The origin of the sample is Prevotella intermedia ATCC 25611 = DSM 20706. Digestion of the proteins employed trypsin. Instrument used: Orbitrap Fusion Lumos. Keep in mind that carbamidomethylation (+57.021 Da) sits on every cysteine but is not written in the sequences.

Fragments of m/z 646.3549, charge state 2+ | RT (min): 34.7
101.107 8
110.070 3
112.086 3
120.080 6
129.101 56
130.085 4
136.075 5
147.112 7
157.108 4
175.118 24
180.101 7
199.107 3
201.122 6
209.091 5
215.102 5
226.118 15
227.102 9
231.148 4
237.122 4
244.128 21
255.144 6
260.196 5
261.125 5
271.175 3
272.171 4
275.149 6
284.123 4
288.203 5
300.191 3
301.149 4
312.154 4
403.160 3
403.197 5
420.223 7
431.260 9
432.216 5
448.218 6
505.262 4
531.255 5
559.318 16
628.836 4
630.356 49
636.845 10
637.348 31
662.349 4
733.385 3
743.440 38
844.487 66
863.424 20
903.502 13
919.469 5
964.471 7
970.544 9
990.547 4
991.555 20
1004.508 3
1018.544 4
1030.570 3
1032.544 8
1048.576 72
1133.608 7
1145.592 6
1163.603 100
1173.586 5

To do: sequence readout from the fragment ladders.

The precursor ion (m/z 646.3549, charge 2+) has a neutral mass of 1290.695 Da.

y series from the C-terminal end, starting value H2O + H+ (19.018):
y1 175.118: +156.100 = R
y2 288.203: +113.085 = L/I
y3 431.260: +143.057 = E(+14.02)
y4 559.318: +128.058 = Q
y5 630.356: +71.038 = A
y6 743.440: +113.084 = L/I
y7 844.487: +101.047 = T
y8 991.555: +147.068 = F
y9 1048.576: +57.021 = G
y10 1163.603: +115.027 = D
The gap from the last y ion to the whole peptide (MH+) is 128.10, which corresponds to K

With a proton (1.007) as the starting point, the b ladder from the N-terminus reads:
b2 244.128: +243.121 = a gap that fits D + K, or G + W, or R + S (order open)
b3 301.149: +57.021 = G
b4 448.218: +147.069 = F
b6 662.349: +214.131 = a gap that fits L/I + T (order open)
b7 733.385: +71.036 = A
b9 1004.508: +271.123 = a gap that fits D + R (order open)
The last b ion falls 269.18 short of MH+ minus water, which corresponds to a gap that fits L/I + R (order open)

The match is the peptide KDGFTLAQE(me)IR. Its calculated mass is 1290.693 Da. The mass differences alone cannot distinguish L from I.

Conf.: 0.90
Peak annotations: 101.107 a1, 112.086 R-NH3 immonium, 120.080 F immonium, 157.108 y1-H2O, 175.118 y1, 226.118 b2-H2O, 227.102 b2-NH3, 244.128 b2, 271.175 y2-NH3, 284.123 b3-NH3, 288.203 y2, 301.149 b3, 420.223 a4, 431.260 y3, 448.218 b4, 531.255 b5-H2O, 559.318 y4, 630.356 y5, 637.348 p-H2O²⁺, 662.349 b6, 733.385 b7, 743.440 y6, 844.487 y7, 991.555 y8, 1004.508 b9, 1030.570 y9-H2O, 1048.576 y9, 1145.592 y10-H2O, 1163.603 y10